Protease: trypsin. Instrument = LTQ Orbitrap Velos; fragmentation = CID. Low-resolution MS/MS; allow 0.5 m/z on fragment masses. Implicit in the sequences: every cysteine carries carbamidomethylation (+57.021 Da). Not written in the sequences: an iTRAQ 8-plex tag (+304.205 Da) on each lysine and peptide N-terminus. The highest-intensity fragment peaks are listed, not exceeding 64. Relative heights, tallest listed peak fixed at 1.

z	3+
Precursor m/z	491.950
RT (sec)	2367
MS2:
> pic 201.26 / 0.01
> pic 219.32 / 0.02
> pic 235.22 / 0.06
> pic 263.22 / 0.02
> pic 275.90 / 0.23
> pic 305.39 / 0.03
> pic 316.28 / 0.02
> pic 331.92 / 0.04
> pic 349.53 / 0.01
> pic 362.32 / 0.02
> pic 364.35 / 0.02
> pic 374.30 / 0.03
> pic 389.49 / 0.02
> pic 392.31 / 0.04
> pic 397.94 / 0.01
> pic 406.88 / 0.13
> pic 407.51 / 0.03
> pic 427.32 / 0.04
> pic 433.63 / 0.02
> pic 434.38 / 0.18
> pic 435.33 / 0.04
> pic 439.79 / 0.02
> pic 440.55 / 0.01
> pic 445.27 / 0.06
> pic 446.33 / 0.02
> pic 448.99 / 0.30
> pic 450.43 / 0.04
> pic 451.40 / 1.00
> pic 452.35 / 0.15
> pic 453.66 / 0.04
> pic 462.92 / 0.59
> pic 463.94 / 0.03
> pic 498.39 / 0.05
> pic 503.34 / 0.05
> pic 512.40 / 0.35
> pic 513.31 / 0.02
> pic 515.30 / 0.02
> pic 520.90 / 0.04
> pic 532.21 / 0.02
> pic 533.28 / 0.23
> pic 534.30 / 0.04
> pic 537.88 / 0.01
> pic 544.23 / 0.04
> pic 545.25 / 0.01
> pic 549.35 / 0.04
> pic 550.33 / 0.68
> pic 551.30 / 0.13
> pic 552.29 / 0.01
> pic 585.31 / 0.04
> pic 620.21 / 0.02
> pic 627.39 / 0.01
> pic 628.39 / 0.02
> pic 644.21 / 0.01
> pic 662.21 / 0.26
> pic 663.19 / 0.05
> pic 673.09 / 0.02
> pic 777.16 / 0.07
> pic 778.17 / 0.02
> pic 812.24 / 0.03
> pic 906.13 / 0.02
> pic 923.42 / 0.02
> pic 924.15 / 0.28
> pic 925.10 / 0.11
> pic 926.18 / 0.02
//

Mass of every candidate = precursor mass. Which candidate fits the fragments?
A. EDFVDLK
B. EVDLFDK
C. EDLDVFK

EDLDVFK, listed as C. Matching the b and y ions to the spectrum gives 8 for A, 4 for B and 11 for C.

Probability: 85%
Alternative assignments: EDLDFVK [10%]
Peak annotations under the best match: y4^2 at 406.88; y1 at 451.40; y1 13C at 452.35; y5^2 at 462.92; b6^2 at 512.40; y6^2 at 520.90; b2 at 549.35; b3 at 662.21; b3 13C at 663.19; b4 at 777.16; b4 13C at 778.17; y4 at 812.24